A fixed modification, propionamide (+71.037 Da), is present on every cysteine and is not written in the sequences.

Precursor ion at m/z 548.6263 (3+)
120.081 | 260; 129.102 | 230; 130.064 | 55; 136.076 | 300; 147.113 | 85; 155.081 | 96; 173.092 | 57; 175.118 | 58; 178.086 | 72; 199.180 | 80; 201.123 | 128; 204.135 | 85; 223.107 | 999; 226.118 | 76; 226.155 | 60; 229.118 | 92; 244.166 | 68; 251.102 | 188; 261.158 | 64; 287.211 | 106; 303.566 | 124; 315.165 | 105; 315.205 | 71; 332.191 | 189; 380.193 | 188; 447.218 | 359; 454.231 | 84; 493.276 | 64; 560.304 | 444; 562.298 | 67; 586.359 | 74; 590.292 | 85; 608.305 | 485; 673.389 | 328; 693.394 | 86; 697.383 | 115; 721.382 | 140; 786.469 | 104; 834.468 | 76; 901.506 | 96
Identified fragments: 147.113 [y1]; 204.135 [y2]; 332.191 [y3]; 447.218 [y4]; 560.304 [y5]; 673.389 [y6]; 786.469 [y7]; 901.506 [y8]; 697.383 [y13++]; 251.102 [b2]; 129.102 [y1-H2O]; 315.165 [y3-NH3]; 223.107 [a2]; 155.081 [internal-PG]; 201.123 [internal-LD-CO]; 226.118 [internal-PQ]; 229.118 [internal-LD]; 380.193 [internal-PGPQ]; 454.231 [internal-PQLD]; 493.276 [internal-PGPQL]; 608.305 [internal-PGPQLD]; 136.076 [immonium Y]
Leading candidate: SYPGPQLDILIDQGK
Match probability: 99%
Alternatives: none
Modifications: none
Mass error: +0.3 ppm
Cleavages seen: 9 of 14
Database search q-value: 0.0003
From protein: S-formylglutathione hydrolase (ESD, Q08E20)
Position in protein: 210-224
Neutral mass: 1642.857 Da
Order not fixed by the main ion series: S1-Y2, P3-L7

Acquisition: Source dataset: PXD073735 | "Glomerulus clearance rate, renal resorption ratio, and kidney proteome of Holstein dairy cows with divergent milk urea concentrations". The sample derives from Bos taurus. Experimental condition: strain: German Holstein; material: kidney cortex and medulla; medium: total mixed ration, 15% crude protein. Peptides were generated by digestion with trypsin. Measured on Q Exactive HF.